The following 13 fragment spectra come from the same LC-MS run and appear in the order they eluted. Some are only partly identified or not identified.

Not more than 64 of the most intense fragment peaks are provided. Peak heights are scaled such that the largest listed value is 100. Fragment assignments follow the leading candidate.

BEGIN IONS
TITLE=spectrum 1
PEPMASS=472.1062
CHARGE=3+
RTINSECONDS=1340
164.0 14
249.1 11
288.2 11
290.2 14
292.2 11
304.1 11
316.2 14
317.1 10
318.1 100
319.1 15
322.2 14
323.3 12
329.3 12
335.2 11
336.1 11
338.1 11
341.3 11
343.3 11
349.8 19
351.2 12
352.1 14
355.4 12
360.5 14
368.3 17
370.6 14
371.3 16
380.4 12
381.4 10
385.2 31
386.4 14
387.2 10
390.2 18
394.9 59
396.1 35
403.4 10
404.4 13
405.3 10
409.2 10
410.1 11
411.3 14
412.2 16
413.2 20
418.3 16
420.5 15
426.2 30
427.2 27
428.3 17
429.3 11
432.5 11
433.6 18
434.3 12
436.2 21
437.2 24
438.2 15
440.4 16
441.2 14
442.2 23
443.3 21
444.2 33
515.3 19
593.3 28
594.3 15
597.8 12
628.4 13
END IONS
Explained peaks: -
Top candidate: unknown
Measured neutral mass: 1413.297 Da

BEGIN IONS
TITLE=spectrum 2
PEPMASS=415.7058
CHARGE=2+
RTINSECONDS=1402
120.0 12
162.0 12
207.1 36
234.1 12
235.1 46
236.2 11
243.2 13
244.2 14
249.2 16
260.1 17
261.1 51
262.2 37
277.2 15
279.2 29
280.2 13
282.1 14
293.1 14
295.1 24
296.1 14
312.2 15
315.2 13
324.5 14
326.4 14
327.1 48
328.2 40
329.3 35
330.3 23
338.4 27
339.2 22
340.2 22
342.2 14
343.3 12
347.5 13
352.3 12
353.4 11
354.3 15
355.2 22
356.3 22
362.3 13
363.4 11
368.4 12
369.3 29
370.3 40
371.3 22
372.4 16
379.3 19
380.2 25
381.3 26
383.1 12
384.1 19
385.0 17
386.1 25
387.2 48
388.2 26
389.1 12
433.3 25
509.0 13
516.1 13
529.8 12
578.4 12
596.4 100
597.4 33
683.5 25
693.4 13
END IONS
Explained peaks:
m/z 261.1: y2 +NK
m/z 433.3: y4 +TA
m/z 596.4: y5 +Y
m/z 683.5: y6 +S
m/z 235.1: b2 +FS
m/z 244.2: y2-17
m/z 315.2: y3-17
m/z 380.2: b3-18
m/z 207.1: a2
m/z 370.3: a3
m/z 597.4: y5 isotope
Top candidate: FSYTANK
Match confidence: 0.60
Also possible: something unlisted (0.40)
Measured neutral mass: 829.397 Da

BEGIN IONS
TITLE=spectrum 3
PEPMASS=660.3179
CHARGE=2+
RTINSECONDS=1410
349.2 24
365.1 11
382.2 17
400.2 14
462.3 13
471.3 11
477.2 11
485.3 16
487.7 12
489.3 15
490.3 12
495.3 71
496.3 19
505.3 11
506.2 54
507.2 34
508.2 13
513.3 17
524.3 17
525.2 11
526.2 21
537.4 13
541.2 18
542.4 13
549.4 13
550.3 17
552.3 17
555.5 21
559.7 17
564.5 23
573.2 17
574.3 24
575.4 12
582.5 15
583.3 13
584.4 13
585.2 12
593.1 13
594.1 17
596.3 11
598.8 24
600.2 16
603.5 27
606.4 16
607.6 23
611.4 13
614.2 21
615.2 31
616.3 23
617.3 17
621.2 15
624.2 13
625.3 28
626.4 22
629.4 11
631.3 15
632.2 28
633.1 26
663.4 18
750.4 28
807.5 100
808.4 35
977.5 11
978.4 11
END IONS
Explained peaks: -
Top candidate: none found
Measured neutral mass: 1318.621 Da

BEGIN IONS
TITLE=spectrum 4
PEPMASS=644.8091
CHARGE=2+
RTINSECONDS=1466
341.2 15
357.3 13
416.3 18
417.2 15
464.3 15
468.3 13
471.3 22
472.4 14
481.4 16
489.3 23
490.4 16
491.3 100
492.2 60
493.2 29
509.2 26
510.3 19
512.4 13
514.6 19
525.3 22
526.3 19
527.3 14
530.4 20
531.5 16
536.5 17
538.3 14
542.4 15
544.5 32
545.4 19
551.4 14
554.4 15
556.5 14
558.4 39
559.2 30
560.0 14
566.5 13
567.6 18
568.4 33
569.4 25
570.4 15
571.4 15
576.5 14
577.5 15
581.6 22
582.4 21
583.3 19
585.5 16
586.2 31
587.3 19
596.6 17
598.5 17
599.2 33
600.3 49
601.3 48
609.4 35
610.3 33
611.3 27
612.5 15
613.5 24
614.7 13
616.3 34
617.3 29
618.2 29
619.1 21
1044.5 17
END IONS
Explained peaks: -
Top candidate: no reliable match
Measured neutral mass: 1287.604 Da

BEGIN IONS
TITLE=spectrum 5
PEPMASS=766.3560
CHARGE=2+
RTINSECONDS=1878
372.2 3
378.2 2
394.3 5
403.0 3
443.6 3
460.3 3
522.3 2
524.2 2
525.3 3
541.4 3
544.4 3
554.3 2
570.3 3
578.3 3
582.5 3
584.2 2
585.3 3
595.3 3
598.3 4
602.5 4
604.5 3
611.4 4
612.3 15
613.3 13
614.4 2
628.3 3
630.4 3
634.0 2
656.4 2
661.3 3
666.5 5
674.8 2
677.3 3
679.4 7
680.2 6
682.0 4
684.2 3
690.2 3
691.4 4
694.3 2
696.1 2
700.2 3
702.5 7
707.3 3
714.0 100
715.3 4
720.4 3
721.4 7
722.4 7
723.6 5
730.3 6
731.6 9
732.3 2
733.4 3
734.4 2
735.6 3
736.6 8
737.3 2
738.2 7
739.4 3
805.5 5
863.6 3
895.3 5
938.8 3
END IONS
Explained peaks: -
Top candidate: no confident match
Measured neutral mass: 1530.697 Da

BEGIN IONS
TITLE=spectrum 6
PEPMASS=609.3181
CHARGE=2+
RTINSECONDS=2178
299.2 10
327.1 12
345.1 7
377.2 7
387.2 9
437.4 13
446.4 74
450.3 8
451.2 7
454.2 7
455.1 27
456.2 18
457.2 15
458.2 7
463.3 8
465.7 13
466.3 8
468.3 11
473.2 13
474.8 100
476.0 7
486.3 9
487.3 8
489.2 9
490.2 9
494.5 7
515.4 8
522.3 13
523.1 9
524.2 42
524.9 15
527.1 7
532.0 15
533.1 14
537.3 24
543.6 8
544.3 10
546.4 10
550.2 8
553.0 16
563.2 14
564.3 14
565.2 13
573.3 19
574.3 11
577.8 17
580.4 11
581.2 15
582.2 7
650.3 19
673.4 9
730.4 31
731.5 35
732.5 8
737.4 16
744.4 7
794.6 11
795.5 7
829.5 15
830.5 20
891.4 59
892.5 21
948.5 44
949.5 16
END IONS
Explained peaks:
m/z 377.2: y3 +TTR
m/z 537.3: y4 +C[Carbamidomethyl]
m/z 650.3: y5 +I
m/z 737.4: y6 +S
m/z 891.4: y8 +PG
m/z 446.4: y8^2+
m/z 948.5: y9 +G
m/z 474.8: y9^2+
m/z 524.2: y10^2+ +V
m/z 553.0: y11^2+ +G
m/z 327.1: b4
m/z 515.4: y10-18^2+
m/z 463.3: b6-18
m/z 550.2: b7-18
m/z 299.2: a4
m/z 892.5: y8 isotope
m/z 949.5: y9 isotope
Top candidate: IGVGPGSIC[Carbamidomethyl]TTR
Match confidence: 0.99
Matched intensity: 45% | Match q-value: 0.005 | Measured neutral mass: 1216.622 Da

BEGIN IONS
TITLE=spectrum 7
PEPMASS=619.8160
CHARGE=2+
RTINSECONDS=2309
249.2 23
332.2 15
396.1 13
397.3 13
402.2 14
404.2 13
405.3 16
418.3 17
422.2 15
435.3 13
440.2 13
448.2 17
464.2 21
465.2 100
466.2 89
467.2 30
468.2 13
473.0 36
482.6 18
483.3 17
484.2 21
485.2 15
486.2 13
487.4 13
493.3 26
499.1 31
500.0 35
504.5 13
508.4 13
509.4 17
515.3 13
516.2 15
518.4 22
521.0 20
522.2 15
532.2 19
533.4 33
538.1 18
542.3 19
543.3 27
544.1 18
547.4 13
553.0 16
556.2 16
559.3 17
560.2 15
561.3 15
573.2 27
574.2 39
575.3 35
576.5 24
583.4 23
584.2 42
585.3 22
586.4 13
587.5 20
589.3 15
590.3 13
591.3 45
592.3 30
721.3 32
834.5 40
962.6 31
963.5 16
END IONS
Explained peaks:
m/z 493.3: y5
m/z 721.3: y7 +VE
m/z 834.5: y8 +L
m/z 962.6: y9 +Q
m/z 405.3: b3 +YLQ
m/z 518.4: b4 +L
m/z 332.2: y3-17
m/z 249.2: a2
m/z 963.5: y9 isotope
Top candidate: YLQLVEGSSDK
Match confidence: 0.45
Also possible: something unlisted (0.55)
Measured neutral mass: 1237.617 Da

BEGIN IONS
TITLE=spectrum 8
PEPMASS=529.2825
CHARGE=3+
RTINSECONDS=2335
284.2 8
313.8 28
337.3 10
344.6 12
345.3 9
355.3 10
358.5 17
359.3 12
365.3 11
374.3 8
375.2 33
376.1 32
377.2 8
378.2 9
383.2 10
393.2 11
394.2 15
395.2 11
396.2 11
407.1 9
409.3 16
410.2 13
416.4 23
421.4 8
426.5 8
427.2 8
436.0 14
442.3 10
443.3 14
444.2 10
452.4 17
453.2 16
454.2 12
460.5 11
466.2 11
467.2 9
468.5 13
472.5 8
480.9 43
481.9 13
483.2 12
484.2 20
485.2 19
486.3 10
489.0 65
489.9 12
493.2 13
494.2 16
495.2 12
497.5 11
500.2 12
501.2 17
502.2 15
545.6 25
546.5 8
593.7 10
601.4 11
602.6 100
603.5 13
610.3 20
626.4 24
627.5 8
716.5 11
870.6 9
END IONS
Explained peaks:
m/z 626.4: y5
m/z 378.2: y6^2+ +E
m/z 870.6: y7 +D
m/z 436.0: y7^2+
m/z 716.5: b6
m/z 480.9: b8^2+ +DE
m/z 416.4: y3 or b7^2+
m/z 627.5: y5 isotope
Top candidate: FRSEPVDEPLLQR
Match confidence: 0.50
Also possible: something unlisted (0.50)
Measured neutral mass: 1584.826 Da

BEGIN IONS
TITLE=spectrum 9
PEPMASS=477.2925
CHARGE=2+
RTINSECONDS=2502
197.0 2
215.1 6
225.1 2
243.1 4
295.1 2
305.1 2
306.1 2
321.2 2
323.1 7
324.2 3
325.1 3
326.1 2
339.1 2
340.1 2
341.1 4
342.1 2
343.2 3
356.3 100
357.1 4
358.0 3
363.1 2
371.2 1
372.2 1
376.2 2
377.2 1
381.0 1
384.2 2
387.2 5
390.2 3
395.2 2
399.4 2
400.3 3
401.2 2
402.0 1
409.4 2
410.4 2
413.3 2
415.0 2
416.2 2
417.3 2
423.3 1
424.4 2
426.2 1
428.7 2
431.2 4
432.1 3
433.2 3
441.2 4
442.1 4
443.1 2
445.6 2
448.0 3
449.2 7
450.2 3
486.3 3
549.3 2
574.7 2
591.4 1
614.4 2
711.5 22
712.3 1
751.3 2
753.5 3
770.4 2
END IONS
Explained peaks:
m/z 387.2: y3 +VIR
m/z 486.3: y4 +V
m/z 711.5: y7 +PGA
m/z 356.3: y7^2+
m/z 243.1: b2 +EI
m/z 340.1: b3 +P
m/z 215.1: a2
m/z 712.3: y7 isotope
Top candidate: EIPGAVVIR
Match confidence: 0.25
Also possible: EIPGAVVLR (0.25); something unlisted (0.50)
I/L variants: identical fragment masses.
Measured neutral mass: 952.570 Da

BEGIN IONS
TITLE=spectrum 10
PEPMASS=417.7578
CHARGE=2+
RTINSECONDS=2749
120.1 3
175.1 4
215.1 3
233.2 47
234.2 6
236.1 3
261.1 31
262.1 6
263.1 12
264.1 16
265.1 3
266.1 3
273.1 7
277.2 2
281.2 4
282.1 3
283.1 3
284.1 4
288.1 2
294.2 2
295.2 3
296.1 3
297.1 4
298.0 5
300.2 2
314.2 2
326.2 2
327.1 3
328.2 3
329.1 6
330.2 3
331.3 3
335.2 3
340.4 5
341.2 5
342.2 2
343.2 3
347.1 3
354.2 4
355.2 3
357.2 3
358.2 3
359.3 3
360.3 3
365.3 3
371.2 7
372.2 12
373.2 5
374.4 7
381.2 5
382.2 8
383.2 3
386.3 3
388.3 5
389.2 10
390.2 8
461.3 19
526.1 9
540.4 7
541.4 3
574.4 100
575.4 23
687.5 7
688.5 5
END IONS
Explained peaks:
m/z 461.3: y5
m/z 574.4: y6 +L
m/z 687.5: y7 +I
m/z 261.1: b2 +FI
m/z 374.4: b3 +L
m/z 386.3: y4-18
m/z 233.2: a2
m/z 575.4: y6 isotope
Top candidate: FILGGLSK
Match confidence: 0.80
Also possible: something unlisted (0.20)
Measured neutral mass: 833.501 Da

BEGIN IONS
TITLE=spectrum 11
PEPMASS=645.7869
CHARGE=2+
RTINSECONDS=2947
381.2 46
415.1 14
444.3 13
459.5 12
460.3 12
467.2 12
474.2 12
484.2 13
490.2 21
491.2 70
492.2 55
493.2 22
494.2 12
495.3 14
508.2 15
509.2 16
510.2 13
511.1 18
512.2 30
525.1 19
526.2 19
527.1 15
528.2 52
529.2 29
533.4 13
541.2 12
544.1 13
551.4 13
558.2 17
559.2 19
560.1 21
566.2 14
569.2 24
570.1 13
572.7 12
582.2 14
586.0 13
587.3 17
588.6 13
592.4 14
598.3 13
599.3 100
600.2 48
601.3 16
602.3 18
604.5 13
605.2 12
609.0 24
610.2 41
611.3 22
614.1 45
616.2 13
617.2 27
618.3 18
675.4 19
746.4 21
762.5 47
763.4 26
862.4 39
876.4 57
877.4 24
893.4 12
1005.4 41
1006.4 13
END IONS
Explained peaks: -
Top candidate: no peptide assigned
Measured neutral mass: 1289.559 Da

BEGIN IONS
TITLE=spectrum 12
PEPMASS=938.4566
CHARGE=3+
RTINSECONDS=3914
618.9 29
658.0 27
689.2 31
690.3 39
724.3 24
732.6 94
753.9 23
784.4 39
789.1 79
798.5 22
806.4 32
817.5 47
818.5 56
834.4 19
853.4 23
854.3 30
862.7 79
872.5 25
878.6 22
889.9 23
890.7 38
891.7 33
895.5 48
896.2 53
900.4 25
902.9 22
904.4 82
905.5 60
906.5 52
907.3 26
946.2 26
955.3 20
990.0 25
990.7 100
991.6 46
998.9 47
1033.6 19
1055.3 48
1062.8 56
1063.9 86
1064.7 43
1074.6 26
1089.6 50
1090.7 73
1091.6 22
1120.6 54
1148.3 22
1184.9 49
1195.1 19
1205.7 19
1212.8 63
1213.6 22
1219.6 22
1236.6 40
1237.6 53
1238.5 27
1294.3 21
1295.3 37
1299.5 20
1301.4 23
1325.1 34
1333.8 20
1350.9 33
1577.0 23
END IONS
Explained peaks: -
Top candidate: none found
Measured neutral mass: 2812.348 Da

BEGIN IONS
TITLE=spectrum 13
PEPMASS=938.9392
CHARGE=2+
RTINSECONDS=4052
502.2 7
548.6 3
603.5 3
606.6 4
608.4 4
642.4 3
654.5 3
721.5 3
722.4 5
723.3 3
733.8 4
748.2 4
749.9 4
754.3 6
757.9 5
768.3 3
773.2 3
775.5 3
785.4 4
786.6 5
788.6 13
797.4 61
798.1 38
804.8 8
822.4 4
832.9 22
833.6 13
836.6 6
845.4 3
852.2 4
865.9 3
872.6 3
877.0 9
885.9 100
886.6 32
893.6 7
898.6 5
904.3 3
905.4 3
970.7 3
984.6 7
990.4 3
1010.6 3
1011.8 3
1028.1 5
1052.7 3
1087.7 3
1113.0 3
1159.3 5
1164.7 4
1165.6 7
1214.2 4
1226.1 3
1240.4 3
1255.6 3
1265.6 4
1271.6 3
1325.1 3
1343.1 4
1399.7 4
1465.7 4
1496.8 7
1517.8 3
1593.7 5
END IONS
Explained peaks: -
Top candidate: no reliable match
Measured neutral mass: 1875.864 Da

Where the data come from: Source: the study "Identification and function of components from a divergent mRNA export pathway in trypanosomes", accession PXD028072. Organism(s): Trypanosoma cruzi Dm28c. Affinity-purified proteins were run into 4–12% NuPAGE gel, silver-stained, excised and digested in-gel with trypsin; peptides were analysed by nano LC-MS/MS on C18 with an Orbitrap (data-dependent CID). Experimental condition: strain: Dm28c; genotype: wild type. Peptides were generated by digestion with trypsin. MS instrument: LTQ Orbitrap XL ETD. The fragment scans are low resolution (about ±0.5 m/z).